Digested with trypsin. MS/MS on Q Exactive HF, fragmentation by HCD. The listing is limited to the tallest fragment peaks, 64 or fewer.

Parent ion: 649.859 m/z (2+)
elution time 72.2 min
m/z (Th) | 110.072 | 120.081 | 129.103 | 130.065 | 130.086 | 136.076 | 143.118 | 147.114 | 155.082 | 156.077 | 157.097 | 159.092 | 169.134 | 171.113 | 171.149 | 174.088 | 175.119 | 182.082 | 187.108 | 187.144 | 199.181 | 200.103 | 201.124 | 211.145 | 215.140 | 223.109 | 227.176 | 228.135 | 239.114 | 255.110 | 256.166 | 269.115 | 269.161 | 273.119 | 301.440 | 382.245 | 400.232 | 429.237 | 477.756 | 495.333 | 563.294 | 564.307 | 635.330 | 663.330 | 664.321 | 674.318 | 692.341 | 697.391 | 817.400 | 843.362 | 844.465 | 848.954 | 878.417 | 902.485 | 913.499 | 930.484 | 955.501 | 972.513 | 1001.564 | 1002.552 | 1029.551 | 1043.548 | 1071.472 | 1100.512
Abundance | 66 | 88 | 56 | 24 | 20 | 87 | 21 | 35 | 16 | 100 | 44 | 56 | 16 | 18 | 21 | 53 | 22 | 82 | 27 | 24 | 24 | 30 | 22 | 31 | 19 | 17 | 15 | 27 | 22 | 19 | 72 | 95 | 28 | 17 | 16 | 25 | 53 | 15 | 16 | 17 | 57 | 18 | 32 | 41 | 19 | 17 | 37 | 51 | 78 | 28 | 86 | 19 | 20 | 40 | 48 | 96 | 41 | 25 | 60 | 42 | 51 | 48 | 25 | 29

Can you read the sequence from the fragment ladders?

The precursor m/z of 649.859 at charge 2+ translates to a neutral mass of 1297.703 Da.

y fragments, read from the C-terminus, starting with one water and one proton (19.018):
y1 156.077: +137.059 = H
y2 269.161: +113.084 = L/I
y3 382.245: +113.084 = L/I
y4 495.333: +113.088 = L/I
y6 697.391: +202.058 = perhaps A + M, or D + S (order unknown)
y7 844.465: +147.074 = F
y8 972.513: +128.048 = Q
y9 1043.548: +71.035 = A
Whole peptide (MH+) minus the last y ion: 255.16 = perhaps R + V (order unknown)

b ladder from the N-terminus, baseline proton = 1.007:
b ion 157.097: +156.090 = perhaps R, or G + V (order unknown)
b ion 256.166: +99.069 = V

That gives [gap 156.090]VAQF[gap 202.058]LLLH; these steps do not settle the rest. Any L could be I.

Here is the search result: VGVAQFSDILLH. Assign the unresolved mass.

156.090 = VG (calculated 156.090)
202.058 = SD (calculated 202.059)
Its calculated mass is 1297.703 Da, and the precursor gives 1297.703.

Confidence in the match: high, 99%
Matched peaks: y1 = 156.08; y2 = 269.16; y3 = 382.25; y4 = 495.33; y6 = 697.39; y7 = 844.47; y8 = 972.51; y9 = 1043.55; b2 = 157.10; b3 = 256.17; y8-NH3 = 955.50; y8-H2O++ = 477.76; y10-NH3++ = 563.29; a2 = 129.10; GVA internal = 228.14; SDIL internal = 429.24; Imm-H = 110.07; Imm-F = 120.08